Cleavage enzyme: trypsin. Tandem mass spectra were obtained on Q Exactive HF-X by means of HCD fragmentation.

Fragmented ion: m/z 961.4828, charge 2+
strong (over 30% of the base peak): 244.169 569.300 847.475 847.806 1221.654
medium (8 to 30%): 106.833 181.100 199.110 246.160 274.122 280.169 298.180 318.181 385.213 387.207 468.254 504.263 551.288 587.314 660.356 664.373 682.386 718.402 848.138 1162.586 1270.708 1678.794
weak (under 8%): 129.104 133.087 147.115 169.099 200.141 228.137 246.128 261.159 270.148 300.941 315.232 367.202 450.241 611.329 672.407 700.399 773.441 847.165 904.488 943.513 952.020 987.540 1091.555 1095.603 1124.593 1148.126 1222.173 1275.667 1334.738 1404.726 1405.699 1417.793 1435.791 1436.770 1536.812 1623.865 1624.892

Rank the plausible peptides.
SWLMELAEEQFAKDPK
Posterior probability: 0.99
Other possibilities: none

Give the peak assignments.
147.115: y1
244.169: y2
1091.555: y9
1162.586: y10
1275.667: y11
1404.726: y12
274.122: b2
387.207: b3
1678.794: b14
129.104: y1-H2O
246.128: a2

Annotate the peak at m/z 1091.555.
m/z 1091.555 is due to y9, that is, the last 9 residues (EEQFAKDPK), charge 1+.